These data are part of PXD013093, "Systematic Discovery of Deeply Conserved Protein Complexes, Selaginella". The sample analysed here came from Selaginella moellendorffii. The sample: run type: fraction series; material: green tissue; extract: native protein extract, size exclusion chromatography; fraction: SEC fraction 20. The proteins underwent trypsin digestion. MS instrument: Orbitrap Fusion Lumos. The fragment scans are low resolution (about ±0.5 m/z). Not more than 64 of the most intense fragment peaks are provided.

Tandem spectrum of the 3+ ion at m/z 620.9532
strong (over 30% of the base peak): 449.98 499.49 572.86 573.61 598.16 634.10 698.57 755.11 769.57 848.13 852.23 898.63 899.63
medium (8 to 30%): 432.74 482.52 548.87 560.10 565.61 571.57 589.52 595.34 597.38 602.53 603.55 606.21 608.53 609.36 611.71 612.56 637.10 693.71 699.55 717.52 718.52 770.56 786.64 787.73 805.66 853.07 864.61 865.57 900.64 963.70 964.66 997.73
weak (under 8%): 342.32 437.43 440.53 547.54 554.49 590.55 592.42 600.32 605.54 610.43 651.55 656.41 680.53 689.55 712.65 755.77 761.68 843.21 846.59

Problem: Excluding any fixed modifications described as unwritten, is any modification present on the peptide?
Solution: Yes, as follows: oxidation on M12.

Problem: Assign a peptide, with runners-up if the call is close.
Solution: SAESTLQFVEGM(ox)QFDR 99%

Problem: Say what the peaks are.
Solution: {"898.63": "y7", "449.98": "y7++", "899.63": "y7 iso1", "852.23": "y14++", "572.86": "y9++", "769.57": "y6", "499.49": "y8++", "864.61": "b8", "787.73": "y13++", "717.52": "b7", "565.61": "y4", "637.10": "y10++", "693.71": "y11++", "482.52": "b9++", "589.52": "b6", "770.56": "y6 iso1", "963.70": "b9", "865.57": "b8 iso1", "786.64": "b14++", "718.52": "b7 iso1", "997.73": "y8", "964.66": "b9 iso1", "571.57": "b6-H2O", "712.65": "y5", "689.55": "a7", "843.21": "y14-H2O++", "437.43": "y3", "846.59": "b8-H2O", "590.55": "b6 iso1"}

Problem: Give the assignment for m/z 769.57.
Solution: Identity of m/z 769.57: y6 - the last 6 residues (GMQFDR), charge 1+.